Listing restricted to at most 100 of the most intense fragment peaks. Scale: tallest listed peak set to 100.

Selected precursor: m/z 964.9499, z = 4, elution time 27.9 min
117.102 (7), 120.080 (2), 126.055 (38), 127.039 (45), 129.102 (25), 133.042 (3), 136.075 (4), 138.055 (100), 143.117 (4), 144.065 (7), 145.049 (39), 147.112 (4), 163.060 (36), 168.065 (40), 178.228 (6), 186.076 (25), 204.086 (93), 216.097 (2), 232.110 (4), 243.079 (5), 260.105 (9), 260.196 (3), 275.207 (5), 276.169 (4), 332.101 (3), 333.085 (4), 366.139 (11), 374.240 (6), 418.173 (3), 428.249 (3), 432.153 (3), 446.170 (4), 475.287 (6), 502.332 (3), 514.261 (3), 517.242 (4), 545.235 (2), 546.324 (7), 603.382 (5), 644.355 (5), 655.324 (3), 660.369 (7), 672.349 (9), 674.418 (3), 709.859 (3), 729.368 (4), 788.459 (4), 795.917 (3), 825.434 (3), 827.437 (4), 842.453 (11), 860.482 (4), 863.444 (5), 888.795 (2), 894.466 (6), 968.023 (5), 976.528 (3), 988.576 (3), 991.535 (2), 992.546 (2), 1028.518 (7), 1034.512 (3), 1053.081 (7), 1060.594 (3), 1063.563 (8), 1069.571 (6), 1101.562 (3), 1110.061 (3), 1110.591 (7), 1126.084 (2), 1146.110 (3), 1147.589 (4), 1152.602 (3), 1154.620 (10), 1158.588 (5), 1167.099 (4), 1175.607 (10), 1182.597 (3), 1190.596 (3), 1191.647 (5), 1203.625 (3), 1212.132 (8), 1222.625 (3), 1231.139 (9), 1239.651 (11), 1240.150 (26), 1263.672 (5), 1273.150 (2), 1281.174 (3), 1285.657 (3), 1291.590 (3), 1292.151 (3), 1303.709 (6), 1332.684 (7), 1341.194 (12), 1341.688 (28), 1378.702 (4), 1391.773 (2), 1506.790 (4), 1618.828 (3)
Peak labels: 147.112 (y1 +K), 260.196 (y2 +I), 374.240 (y3 +N), 475.287 (y4 +T), 546.324 (y5 +A), 660.369 (y6 +N), 860.482 (y8 +SI), 1060.594 (y10 +SL), 1126.084 (y21^2+), 672.349 (b6), 729.368 (b7 +G), 842.453 (b8 +I), 1028.518 (b10 +GE), 709.859 (b13^2+ +FKD), 1618.828 (b15 +SL), 1110.061 (b21^2+), 129.102 (y1-H2O), 1158.588 (y11-NH3), 1167.099 (y22-NH3^2+), 655.324 (b6-NH3), 825.434 (b8-NH3), 1285.657 (b12-H2O), 644.355 (a6), 138.055 (oxonium HexNAc fragment), 144.065 (oxonium HexNAc fragment), 168.065 (oxonium HexNAc-2H2O), 186.076 (oxonium HexNAc-H2O), 204.086 (oxonium HexNAc), 366.139 (oxonium HexHexNAc), 894.466 (Y1^3+), 1239.651 (Y0^2+), 1341.194 (Y1^2+), 216.097 (int. TN), 232.110 (int. VC[+57.0215]-CO), 260.105 (int. VC[+57.0215]), 276.169 (int. FK), 332.101 (int. C[+57.0215]NG), 428.249 (int. LSIN), 120.080 (F immonium), 133.042 (C(cam) immonium), 1240.150 (Y0^2+ iso1), 1341.688 (Y1^2+ iso1)
First choice: KVC[+57.0215]NGIGIGEFKDSLSIN[+1378.4757]ATNIK
How sure: good
Alternatives: none close
Precursor error: -0.0 ppm
Bond coverage: 13 of 22
Neutral mass: 3855.770 Da
Order not fixed by the main ion series: K1-V2, C3-I6, G9-E10, F11-D13, S14-L15, S16-I17

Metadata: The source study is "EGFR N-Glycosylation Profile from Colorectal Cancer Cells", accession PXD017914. The sample originates from Homo sapiens. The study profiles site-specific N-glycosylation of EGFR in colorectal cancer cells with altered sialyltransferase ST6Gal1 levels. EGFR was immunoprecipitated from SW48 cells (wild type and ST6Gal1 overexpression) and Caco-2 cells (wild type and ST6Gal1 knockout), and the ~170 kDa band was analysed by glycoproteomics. Conditions of this sample: material: EGFR immunoprecipitate from colorectal cancer cells (in-gel digest); extract: EGFR immunoprecipitation, ~170 kDa gel band. The digest was prepared with trypsin. These are HCD spectra acquired on Orbitrap Fusion.